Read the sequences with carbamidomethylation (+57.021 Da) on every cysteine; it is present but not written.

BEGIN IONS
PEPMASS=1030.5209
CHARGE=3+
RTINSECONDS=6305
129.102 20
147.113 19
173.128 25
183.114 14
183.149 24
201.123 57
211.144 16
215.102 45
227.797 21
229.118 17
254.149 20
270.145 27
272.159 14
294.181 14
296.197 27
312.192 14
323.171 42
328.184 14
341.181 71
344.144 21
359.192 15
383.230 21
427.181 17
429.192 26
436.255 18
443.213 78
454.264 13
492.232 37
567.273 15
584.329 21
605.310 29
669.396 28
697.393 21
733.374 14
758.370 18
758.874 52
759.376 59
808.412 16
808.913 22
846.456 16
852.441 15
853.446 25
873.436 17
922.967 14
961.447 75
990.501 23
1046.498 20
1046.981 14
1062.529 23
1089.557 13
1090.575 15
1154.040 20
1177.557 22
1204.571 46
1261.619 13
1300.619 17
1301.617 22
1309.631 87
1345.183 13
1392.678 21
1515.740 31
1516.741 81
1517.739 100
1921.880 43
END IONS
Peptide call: LSLSAPLTTNGLPESTDSKDSELQLSEEK
Estimated probability: 99%
Alternatives: none
Elemental formula: C130H217N33O53 | Mass error: +3.5 ppm | Backbone bonds with an ion: 14 of 28 | Protein: Serine/threonine-protein phosphatase 4 regulatory subunit 2 (Ppp4r2, Q0VGB7) | Residues: 182-210 | Organism: Mus musculus | Measured neutral mass: 3088.541 Da | Order not shown by the fragments: L1-S2, L3-A5, P6-L7, T9-N10, G11-L12, P13-D17, S18-K19, S21-E22, S26-E28
Peak labels: [(147.113, "y1"), (492.232, "y4"), (605.310, "y5"), (733.374, "y6"), (846.456, "y7"), (1062.529, "y9"), (1177.557, "y10"), (1392.678, "y12"), (1921.880, "y17"), (961.447, "y17^2+"), (1046.498, "y19^2+"), (1154.040, "y21^2+"), (1204.571, "y22^2+"), (1309.631, "y24^2+"), (201.123, "b2"), (129.102, "y1-H2O"), (1300.619, "y24-H2O^2+"), (183.114, "b2-H2O"), (296.197, "b3-H2O"), (383.230, "b4-H2O"), (454.264, "b5-H2O"), (173.128, "a2"), (254.149, "int(LSA-H2O)"), (272.159, "int(LSA)"), (294.181, "int(PLT-H2O)"), (312.192, "int(PLT)"), (359.192, "int(SLSA)")]

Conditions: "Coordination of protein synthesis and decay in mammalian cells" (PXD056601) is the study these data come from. The origin of the sample is Mus musculus. Peptides were generated by digestion with trypsin. The fragmentation method was HCD, and the measurements were made on Orbitrap Exploris 480.